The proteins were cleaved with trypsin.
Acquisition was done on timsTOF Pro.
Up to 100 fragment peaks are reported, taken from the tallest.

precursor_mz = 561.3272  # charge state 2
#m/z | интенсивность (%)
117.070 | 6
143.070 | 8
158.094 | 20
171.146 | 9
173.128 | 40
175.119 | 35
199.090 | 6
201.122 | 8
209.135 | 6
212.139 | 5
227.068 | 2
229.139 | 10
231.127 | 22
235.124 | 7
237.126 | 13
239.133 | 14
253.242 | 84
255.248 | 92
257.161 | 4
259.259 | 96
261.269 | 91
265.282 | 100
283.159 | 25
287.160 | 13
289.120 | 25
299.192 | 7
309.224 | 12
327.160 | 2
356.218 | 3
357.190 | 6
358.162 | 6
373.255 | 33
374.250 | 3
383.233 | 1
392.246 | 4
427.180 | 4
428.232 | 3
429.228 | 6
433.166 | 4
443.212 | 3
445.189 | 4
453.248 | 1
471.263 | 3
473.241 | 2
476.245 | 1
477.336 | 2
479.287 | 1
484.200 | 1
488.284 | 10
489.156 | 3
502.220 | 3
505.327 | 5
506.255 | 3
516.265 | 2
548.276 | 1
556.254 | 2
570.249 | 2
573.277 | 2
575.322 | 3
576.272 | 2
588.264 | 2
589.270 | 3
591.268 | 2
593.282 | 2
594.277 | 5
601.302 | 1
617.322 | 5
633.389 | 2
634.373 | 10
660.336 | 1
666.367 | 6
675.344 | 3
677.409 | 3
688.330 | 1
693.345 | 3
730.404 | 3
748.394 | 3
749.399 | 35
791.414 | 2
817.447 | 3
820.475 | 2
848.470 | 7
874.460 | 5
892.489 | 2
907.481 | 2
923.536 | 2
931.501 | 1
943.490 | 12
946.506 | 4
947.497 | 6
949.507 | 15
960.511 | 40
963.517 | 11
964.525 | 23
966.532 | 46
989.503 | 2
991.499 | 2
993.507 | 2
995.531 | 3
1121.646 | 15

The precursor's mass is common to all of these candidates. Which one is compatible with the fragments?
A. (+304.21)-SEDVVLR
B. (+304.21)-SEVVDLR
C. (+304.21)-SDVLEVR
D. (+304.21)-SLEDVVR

Choose D, (+304.21)-SLEDVVR. Matched ions (b and y): 3 for A, 3 for B, 4 for C and 10 for D.

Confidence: 99%
Peaks accounted for: 175.119 [y1]; 373.255 [y3]; 488.284 [y4]; 617.322 [y5]; 730.404 [y6]; 392.246 [b1]; 505.327 [b2]; 634.373 [b3]; 749.399 [b4]; 848.470 [b5]; 158.094 [y1-NH3]; 257.161 [y2-NH3]; 471.263 [y4-NH3]; 357.190 [y6-NH3²⁺]; 477.336 [a2]; 820.475 [a5]; 1121.646 [precursor]